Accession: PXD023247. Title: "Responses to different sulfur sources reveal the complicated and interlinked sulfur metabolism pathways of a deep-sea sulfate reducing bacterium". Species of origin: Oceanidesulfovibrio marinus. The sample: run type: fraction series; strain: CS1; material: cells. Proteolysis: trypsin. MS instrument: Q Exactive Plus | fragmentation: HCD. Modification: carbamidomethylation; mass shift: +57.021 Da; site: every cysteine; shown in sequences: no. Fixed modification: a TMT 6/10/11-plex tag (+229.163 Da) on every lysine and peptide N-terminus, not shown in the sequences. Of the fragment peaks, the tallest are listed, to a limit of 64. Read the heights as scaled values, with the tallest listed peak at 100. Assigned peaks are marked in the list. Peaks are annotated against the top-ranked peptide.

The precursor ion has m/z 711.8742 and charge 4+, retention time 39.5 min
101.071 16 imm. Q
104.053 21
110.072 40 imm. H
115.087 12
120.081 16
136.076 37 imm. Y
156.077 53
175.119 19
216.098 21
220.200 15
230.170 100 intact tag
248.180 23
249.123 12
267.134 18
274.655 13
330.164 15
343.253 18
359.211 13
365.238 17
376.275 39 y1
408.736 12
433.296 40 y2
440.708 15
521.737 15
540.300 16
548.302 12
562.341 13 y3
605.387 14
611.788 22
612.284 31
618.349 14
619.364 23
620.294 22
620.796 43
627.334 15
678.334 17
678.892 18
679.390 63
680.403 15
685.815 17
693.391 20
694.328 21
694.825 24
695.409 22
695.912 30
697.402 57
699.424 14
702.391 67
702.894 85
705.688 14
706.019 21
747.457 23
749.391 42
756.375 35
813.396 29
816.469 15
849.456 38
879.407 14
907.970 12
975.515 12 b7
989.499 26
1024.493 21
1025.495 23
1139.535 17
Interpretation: SDTILTDYTHTIIGQEQHEGK 60%